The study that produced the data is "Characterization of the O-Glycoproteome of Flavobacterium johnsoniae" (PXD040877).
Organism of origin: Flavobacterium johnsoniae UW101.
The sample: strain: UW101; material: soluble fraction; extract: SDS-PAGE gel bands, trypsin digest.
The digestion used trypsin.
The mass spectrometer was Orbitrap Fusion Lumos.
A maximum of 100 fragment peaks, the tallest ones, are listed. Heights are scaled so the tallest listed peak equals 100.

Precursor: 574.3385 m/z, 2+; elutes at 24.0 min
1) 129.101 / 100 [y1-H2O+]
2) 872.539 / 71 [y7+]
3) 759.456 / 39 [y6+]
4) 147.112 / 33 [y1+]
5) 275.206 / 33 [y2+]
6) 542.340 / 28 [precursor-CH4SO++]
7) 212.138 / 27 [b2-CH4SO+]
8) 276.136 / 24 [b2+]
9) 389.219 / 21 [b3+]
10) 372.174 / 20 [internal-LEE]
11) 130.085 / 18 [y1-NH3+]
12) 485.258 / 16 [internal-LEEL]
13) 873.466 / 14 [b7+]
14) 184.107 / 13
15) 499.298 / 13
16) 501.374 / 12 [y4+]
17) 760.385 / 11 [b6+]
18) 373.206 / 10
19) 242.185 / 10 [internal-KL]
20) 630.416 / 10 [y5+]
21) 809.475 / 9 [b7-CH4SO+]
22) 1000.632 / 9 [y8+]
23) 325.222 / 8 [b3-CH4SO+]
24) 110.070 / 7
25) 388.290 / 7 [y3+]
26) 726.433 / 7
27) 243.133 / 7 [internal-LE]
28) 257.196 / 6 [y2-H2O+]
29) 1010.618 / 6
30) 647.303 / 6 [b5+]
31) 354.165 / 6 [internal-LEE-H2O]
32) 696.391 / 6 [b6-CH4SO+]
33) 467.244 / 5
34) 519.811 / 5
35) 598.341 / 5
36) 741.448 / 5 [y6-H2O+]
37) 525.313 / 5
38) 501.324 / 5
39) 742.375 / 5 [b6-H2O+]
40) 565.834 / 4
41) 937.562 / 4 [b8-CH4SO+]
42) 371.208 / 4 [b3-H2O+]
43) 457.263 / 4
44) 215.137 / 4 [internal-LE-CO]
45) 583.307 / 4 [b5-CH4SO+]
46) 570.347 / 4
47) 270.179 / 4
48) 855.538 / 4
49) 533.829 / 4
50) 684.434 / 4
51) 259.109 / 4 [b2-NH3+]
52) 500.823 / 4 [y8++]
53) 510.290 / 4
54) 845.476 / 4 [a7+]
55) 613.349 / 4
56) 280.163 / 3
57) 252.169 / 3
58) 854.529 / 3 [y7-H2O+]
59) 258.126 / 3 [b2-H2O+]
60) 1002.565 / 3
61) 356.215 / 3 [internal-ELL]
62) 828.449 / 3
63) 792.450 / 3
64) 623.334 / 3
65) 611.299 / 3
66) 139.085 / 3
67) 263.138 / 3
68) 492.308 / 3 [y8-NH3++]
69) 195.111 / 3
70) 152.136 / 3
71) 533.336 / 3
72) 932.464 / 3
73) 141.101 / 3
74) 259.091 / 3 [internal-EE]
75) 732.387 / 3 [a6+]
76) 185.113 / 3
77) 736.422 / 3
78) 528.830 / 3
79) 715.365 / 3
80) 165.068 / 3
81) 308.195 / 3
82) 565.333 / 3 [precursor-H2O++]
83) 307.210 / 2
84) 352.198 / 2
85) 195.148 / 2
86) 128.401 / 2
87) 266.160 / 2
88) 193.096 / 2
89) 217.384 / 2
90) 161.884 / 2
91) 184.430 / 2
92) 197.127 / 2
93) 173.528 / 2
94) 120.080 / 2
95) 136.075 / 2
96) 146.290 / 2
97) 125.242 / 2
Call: M[Oxidation]KLEELLKK [very strong, 99%]
Modified residues: oxidation on M1
Elemental formula: C51H94N12O15S
Error: -5.0 ppm
Backbone bonds with an ion: 8 of 8
Source protein: PhnA protein-like protein (Fjoh_4456, A5FBG1)
Taxon: Flavobacterium johnsoniae
Neutral mass: 1146.662 Da
Order not shown by the fragments: none